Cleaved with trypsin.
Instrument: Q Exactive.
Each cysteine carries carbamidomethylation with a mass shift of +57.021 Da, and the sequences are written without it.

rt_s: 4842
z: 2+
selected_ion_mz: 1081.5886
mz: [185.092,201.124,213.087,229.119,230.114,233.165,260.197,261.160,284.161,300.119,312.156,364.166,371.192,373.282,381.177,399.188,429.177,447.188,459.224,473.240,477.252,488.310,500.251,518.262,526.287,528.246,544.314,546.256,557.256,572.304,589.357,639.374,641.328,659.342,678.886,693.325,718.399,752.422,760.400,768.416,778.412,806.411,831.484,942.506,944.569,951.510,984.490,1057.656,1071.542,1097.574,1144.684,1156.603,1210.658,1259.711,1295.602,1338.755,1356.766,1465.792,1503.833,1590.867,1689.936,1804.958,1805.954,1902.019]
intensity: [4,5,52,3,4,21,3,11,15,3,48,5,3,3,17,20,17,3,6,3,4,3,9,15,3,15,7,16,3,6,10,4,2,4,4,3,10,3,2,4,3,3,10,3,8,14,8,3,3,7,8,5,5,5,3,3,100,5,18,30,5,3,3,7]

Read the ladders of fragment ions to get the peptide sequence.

With m/z 1081.5886 and charge 2+, the precursor has a neutral mass of 2161.163 Da.

The y ladder begins at 19.018 (water plus a proton) and is read from the C-terminus:
y2 260.197: +241.179 = perhaps K + L/I (order unknown)
y3 373.282: +113.085 = L/I
y4 488.310: +115.028 = D
y5 589.357: +101.047 = T
y6 718.399: +129.042 = E
y7 831.484: +113.085 = L/I
y8 944.569: +113.085 = L/I
y9 1057.656: +113.087 = L/I
y10 1144.684: +87.028 = S
y11 1259.711: +115.027 = D
y12 1356.766: +97.055 = P
y13 1503.833: +147.067 = F
y14 1590.867: +87.034 = S
y15 1689.936: +99.069 = V
y16 1804.958: +115.022 = D
y17 1902.019: +97.061 = P
Going from the last y ion to the whole peptide (MH+): 260.15 = perhaps F + L/I (order unknown)

Take a proton (1.007) as the start and read the b series from the N-terminus:
b2 261.160: +260.153 = perhaps F + L/I (order unknown)
b4 473.240: +212.080 = perhaps D + P (order unknown)
b5 572.304: +99.064 = V
b6 659.342: +87.038 = S
b7 806.411: +147.069 = F

So far the sequence reads [gap 260.153]PDVSFPDSLLLETDL[gap 241.179], with masses in place of the unread parts. Any L could be I.

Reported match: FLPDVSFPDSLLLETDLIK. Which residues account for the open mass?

260.153 Da is FL, whose residues add up to 260.152.
241.179 Da is IK, whose residues add up to 241.179.
The peptide's calculated mass is 2161.156 Da.

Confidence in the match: 99%
Ions assigned:
mz,ion
185.09,internal-PD-CO
201.12,internal-SL
213.09,internal-PD
229.12,internal-DL
233.17,a2
260.20,y2
261.16,b2
300.12,internal-PDS
312.16,internal-PDV
373.28,y3
399.19,internal-PDVS
447.19,internal-SFPD
473.24,b4
488.31,y4
526.29,internal-PDSLL
544.31,a5
546.26,internal-PDVSF
572.30,b5
589.36,y5
639.37,internal-PDSLLL
641.33,b6-H2O
659.34,b6
678.89,y12++
718.40,y6
752.42,y13++
778.41,a7
806.41,b7
831.48,y7
942.51,y17-H2O++
944.57,y8
951.51,y17++
1057.66,y9
1144.68,y10
1259.71,y11
1338.76,y12-H2O
1356.77,y12
1503.83,y13
1590.87,y14
1689.94,y15
1804.96,y16
1805.95,y16 13C
1902.02,y17